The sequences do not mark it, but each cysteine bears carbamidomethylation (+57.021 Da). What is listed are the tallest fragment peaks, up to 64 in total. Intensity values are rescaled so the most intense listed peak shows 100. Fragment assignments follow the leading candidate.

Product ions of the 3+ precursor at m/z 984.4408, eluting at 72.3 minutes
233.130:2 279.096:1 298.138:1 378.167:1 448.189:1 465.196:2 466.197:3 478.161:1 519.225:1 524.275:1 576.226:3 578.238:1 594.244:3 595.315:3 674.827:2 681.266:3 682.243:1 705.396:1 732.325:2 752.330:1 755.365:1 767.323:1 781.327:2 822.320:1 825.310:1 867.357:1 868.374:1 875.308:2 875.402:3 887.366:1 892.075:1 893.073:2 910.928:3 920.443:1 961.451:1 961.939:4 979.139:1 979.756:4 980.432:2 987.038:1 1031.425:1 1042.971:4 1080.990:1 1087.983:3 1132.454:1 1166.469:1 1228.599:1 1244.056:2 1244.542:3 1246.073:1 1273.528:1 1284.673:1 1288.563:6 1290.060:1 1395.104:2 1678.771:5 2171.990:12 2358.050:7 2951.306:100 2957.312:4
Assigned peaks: 524.275: y4; 595.315: y5; 1678.771: y14; 875.402: y15 2+; 910.928: y16 2+; 961.451: y17 2+; 1042.971: y18 2+; 2171.990: y19; 2358.050: y20; 1244.056: y21 2+; 279.096: b2; 378.167: b3; 465.196: b4; 594.244: b5; 867.357: b7; 1273.528: b11; 868.374: b15 2+; 576.226: b5-H2O
Call: YDVSEWSYTAAGNYKFNDNMASYVR
Confidence: almost certain, 99%
Next best: n/a
Molecular formula: C132H183N33O43S | Calculated monoisotopic mass: 2950.2868 Da | Precursor error: +4.7 ppm | Intensity explained: 24% | Cleavages seen: 13 of 24 | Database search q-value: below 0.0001 | From protein: Outer membrane receptor proteins, mostly Fe transport (SAMN05444388_101690, A0A1M5H4G5) | Protein's organism: Flavobacterium johnsoniae

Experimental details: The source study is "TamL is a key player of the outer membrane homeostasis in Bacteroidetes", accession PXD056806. Material from Flavobacterium johnsoniae was analysed. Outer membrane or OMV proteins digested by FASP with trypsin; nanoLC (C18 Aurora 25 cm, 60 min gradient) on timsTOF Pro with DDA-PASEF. The sample: medium: CYE medium. Protein cleavage by trypsin. Instrument for these spectra: timsTOF Pro.